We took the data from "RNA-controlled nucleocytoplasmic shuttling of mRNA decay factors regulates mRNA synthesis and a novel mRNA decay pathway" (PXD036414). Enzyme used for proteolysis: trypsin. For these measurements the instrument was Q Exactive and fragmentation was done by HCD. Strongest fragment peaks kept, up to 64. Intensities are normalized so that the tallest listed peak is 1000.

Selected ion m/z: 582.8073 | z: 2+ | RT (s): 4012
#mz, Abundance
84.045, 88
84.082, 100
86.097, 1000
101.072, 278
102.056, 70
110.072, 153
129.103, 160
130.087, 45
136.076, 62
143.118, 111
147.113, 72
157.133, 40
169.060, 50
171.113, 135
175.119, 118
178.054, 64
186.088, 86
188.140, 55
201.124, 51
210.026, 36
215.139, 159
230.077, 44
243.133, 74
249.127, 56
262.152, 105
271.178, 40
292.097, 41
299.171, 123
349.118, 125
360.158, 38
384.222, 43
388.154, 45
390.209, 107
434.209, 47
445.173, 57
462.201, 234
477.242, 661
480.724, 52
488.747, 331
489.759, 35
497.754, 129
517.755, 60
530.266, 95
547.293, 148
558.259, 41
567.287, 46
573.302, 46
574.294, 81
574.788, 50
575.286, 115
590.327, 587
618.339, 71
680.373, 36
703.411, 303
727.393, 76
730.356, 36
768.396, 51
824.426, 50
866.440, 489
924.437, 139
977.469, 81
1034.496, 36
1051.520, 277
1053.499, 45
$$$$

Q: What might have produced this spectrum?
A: LGQM[Dioxidation]IISQSR
Est. probability: 90%

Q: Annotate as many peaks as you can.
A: 175.119 y1 | 262.152 y2 | 390.209 y3 | 477.242 y4 | 590.327 y5 | 703.411 y6 | 866.440 y7 | 497.754 y8²⁺ | 1051.520 y9 | 171.113 b2 | 299.171 b3 | 462.201 b4 | 575.286 b5 | 573.302 y5-NH3 | 977.469 y8-NH3 | 488.747 y8-H2O²⁺ | 1034.496 y9-NH3 | 517.755 y9-NH3²⁺ | 445.173 b4-NH3 | 558.259 b5-NH3 | 143.118 a2 | 271.178 a3 | 434.209 a4 | 547.293 a5 | 574.294 precursor-NH3²⁺ | 186.088 internal GQ | 201.124 internal IS | 292.097 internal QM[Dioxidation] | 349.118 internal GQM[Dioxidation] | 84.045 Q-NH3 immonium | 86.097 L/I immonium | 101.072 Q immonium

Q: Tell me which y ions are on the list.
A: y1, y2, y3, y4, y5, y6, y7, y8 and y9.

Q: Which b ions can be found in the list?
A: b2, b3, b4 and b5.